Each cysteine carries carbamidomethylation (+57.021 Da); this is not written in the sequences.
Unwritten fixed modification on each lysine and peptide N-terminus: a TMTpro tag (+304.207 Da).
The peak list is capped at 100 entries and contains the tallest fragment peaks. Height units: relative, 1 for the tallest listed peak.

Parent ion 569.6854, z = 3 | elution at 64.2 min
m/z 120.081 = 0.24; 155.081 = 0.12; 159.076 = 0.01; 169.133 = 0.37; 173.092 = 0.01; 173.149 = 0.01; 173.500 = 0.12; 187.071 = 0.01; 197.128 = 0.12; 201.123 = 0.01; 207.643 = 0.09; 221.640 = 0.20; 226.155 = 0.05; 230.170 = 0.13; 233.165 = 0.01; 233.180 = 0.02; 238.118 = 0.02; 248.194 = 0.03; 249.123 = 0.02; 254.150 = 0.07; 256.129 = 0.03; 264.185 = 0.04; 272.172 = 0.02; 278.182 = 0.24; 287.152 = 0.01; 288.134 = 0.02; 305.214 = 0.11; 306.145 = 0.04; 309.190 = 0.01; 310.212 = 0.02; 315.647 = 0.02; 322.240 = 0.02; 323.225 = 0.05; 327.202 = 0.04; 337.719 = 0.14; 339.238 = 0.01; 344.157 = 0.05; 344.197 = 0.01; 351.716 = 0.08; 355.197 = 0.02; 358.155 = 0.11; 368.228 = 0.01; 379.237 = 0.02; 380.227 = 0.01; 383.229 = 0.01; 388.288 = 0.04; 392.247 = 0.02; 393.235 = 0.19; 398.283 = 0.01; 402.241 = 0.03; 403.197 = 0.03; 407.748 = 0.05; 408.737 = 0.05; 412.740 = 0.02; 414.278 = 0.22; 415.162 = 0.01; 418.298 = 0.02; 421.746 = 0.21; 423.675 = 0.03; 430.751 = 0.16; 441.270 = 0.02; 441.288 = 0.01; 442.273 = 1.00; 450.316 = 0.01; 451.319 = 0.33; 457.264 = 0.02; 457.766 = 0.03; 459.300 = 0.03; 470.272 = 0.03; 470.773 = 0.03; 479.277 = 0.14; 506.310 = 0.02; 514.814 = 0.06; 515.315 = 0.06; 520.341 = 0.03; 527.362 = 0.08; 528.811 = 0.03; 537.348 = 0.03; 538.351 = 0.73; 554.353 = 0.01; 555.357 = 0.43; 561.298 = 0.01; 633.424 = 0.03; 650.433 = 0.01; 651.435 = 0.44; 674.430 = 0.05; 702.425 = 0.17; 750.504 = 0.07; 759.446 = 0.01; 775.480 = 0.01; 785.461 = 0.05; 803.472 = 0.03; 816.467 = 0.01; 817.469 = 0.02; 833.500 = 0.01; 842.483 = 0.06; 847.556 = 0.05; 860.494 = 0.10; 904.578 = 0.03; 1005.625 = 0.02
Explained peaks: 451.32 -> y1 +K, 538.35 -> y2 +S, 651.44 -> y3 +L, 750.50 -> y4 +V, 847.56 -> y5 +P, 904.58 -> y6 +G, 1005.63 -> y7 +T, 442.27 -> b1 +H, 221.64 -> b1^2, 555.36 -> b2 +L, 278.18 -> b2^2, 702.43 -> b3 +F, 351.72 -> b3^2, 803.47 -> b4 +T, 402.24 -> b4^2, 860.49 -> b5 +G, 430.75 -> b5^2, 479.28 -> b6^2 +P, 528.81 -> b7^2 +V, 520.34 -> y2-18, 633.42 -> y3-18, 537.35 -> b2-18, 785.46 -> b4-18, 393.24 -> b4-18^2, 842.48 -> b5-18, 421.75 -> b5-18^2, 470.27 -> b6-18^2, 414.28 -> a1, 527.36 -> a2, 674.43 -> a3, 775.48 -> a4, 155.08 -> int GP, 159.08 -> int TG, 169.13 -> int PV-28, 197.13 -> int PV, 201.12 -> int LS, 238.12 -> int TGP-18, 249.12 -> int FT, 254.15 -> int GPV, 256.13 -> int TGP, 288.13 -> int FTG-18, 306.15 -> int FTG, 310.21 -> int PVL, 355.20 -> int TGPV, 403.20 -> int FTGP, 120.08 -> F immonium, 305.21 -> whole tag, 470.77 -> b6-18^2 iso1
Matches:
  HLFTGPVLSK [0.99]
Elemental formula: C68[13C]14H133N15[15N]4O19 | Theoretical neutral mass: 1706.0376 Da | Matched intensity: 80% | Bond coverage: 9 of 9 | Taxon: Rattus norvegicus | Neutral mass: 1706.034 Da

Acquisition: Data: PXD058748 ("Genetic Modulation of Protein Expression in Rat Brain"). This one is from Rattus norvegicus. Recorded for this sample: material: whole brain. Protein digestion was performed with trypsin. Fragmentation: HCD; instrument: Orbitrap Fusion.